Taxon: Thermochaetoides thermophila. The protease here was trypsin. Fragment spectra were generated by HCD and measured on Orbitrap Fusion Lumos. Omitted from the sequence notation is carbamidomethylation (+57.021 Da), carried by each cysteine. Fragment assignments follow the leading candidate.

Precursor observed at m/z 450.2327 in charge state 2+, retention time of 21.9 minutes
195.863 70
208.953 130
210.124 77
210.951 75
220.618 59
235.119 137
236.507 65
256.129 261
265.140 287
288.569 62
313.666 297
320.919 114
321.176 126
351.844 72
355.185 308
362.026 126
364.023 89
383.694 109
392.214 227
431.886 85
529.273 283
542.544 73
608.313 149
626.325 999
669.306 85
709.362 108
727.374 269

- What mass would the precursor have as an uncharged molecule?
  A neutral mass of 898.451 Da follows from (m/z − 1.00728) × 2.

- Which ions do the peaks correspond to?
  {"321.176": "y3", "392.214": "y4", "529.273": "y5", "265.140": "y5(2+)", "626.325": "y6", "313.666": "y6(2+)", "727.374": "y7", "608.313": "y6-18", "709.362": "y7-18", "355.185": "y7-18(2+)", "256.129": "b3-18", "235.119": "int(PH)"}

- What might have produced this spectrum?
  1. ATTPHASSK: very high

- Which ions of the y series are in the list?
  y3, y4, y5, y6 and y7.

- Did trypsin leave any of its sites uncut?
  Zero.

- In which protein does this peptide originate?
  Cytochrome oxidase c assembly-domain-containing protein (CTHT_0044980, G0S990, Chaetomium thermophilum), residues 26 to 34.

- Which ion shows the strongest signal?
  The ion y6 gives the peak at m/z 626.325; it corresponds to the last 6 residues (PHASSK), charge 1+.